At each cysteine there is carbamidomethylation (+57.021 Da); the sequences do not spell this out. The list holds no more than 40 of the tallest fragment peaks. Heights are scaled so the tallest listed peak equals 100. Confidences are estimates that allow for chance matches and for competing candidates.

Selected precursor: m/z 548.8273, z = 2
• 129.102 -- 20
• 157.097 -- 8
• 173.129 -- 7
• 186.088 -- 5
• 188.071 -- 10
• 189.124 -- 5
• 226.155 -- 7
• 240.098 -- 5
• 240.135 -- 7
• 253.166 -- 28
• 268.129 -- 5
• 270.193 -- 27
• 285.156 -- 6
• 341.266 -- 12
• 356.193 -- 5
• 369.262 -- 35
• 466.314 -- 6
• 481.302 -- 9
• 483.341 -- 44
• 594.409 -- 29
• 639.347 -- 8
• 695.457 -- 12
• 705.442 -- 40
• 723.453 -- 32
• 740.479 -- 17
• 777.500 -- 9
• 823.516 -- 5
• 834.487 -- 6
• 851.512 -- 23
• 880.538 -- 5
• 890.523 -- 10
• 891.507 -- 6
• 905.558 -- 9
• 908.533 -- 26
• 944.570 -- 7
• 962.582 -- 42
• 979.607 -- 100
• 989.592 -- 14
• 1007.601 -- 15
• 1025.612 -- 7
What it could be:
1. IRVPKEQGVA [near certain]
Monoisotopic mass: 1095.6400 Da | Bond coverage: 8 of 9 | Peptide ends: one end was not made by the enzyme
Matched peaks:
• 129.102 -- 20 "int. GV-28"
• 157.097 -- 8 "int. GV"
• 173.129 -- 7 "?"
• 186.088 -- 5 "int. QG"
• 188.071 -- 10 "?"
• 189.124 -- 5 "y2"
• 226.155 -- 7 "int. PK"
• 240.098 -- 5 "?"
• 240.135 -- 7 "?"
• 253.166 -- 28 "b2-17"
• 268.129 -- 5 "?"
• 270.193 -- 27 "b2"
• 285.156 -- 6 "int. QGV"
• 341.266 -- 12 "a3"
• 356.193 -- 5 "y4-18"
• 369.262 -- 35 "b3"
• 466.314 -- 6 "b4"
• 481.302 -- 9 "?"
• 483.341 -- 44 "?"
• 594.409 -- 29 "b5"
• 639.347 -- 8 "int. PKEQGV"
• 695.457 -- 12 "a6"
• 705.442 -- 40 "b6-18"
• 723.453 -- 32 "b6"
• 740.479 -- 17 "?"
• 777.500 -- 9 "?"
• 823.516 -- 5 "a7"
• 834.487 -- 6 "b7-17"
• 851.512 -- 23 "b7"
• 880.538 -- 5 "a8"
• 890.523 -- 10 "b8-18"
• 891.507 -- 6 "b8-17"
• 905.558 -- 9 "?"
• 908.533 -- 26 "b8"
• 944.570 -- 7 "?"
• 962.582 -- 42 "?"
• 979.607 -- 100 "a9"
• 989.592 -- 14 "b9-18"
• 1007.601 -- 15 "b9"
• 1025.612 -- 7 "?"

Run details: Organism of origin: Caenorhabditis elegans. The sample: strain: syp-4::ha(ie29); gfp::cosa-1(meIs8); genotype: HA-tagged SYP-4, GFP-tagged COSA-1; material: meiotic nuclei from germline; time: young adult (48 hours after L1); medium: peptone-enriched nematode growth medium with E. coli OP50; treatment: bait: anti-HA antibody (SYP-4::HA); extract: anti-HA immunoprecipitation, in-gel digestion. Proteins were proteolysed with chymotrypsin.